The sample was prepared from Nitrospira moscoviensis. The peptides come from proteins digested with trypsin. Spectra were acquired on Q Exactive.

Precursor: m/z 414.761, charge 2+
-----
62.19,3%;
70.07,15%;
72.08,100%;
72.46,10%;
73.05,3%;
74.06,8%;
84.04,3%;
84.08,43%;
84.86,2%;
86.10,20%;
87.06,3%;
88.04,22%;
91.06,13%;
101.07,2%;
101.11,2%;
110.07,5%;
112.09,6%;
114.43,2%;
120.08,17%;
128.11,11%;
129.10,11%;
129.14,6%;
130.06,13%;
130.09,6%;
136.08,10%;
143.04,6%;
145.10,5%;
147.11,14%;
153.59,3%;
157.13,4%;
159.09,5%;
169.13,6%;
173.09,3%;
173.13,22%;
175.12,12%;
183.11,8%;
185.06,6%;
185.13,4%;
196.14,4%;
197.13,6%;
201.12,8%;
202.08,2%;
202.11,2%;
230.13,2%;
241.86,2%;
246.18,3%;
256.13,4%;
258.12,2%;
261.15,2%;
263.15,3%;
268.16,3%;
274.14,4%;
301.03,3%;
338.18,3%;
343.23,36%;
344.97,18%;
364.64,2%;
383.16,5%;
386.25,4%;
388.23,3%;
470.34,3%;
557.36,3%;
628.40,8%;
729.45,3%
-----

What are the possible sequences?
- VTATLPVK	very strong

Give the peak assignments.
70.07: imm. P
72.08: imm. V
74.06: imm. T
84.08: imm. K-17
86.10: imm. L/I
101.11: imm. K
129.10: y1-18
130.09: y1-17
145.10: TA-28 internal
147.11: y1
169.13: PV-28 internal
173.09: TA internal
173.13: a2
183.11: b2-18
197.13: PV internal
201.12: b2
246.18: y2
256.13: TAT-18 internal
274.14: TAT internal
343.23: y3
557.36: y5
628.40: y6
729.45: y7